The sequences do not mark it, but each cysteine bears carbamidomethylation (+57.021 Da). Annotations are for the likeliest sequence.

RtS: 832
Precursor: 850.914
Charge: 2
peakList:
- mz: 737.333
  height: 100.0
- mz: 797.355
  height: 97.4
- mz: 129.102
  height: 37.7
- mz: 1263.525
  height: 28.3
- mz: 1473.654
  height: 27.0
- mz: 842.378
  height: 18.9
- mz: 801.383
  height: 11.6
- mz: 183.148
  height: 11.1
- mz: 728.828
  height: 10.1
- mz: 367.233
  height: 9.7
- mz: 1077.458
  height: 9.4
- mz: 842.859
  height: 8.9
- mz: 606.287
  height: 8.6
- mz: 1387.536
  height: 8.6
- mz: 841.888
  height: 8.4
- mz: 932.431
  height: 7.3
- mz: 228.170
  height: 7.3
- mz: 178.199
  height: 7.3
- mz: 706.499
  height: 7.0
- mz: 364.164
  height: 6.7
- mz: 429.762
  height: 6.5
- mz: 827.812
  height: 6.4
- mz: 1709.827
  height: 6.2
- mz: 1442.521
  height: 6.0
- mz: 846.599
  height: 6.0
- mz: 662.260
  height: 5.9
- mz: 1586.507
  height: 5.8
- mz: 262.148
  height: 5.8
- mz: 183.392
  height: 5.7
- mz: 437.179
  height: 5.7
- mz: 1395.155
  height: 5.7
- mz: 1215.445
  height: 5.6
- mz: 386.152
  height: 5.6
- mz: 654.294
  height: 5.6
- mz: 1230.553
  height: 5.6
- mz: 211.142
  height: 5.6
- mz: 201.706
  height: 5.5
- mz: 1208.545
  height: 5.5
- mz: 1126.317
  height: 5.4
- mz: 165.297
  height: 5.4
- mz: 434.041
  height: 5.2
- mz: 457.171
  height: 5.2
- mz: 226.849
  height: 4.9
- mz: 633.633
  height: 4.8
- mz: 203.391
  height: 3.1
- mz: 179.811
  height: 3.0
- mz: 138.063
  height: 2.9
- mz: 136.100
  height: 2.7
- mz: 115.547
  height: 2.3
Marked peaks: 262.15 y2 +SR; 606.29 y5 +EQS; 1077.46 y9; 1263.53 y11 +GE; 1473.65 y13 +PI; 737.33 y13^2; 801.38 y14^2 +K; 228.17 b2 +VK; 728.83 y13-NH3^2; 211.14 b2-NH3
Top hit: VKPIGENNENEQSSR, 90%
Modified residues: none | Calculated monoisotopic mass: 1699.8125 Da | Intensity explained: 37% | Bonds covered: 6 of 14 | Stretches of unproven order: P3-I4, G5-E6, N7-N10, E11-S13, S14-R15

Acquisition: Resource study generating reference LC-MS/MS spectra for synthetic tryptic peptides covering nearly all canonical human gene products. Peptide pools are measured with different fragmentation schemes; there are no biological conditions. Sample details: run type: standard. Peptides were fragmented with HCD. The sample consists of synthetic peptides.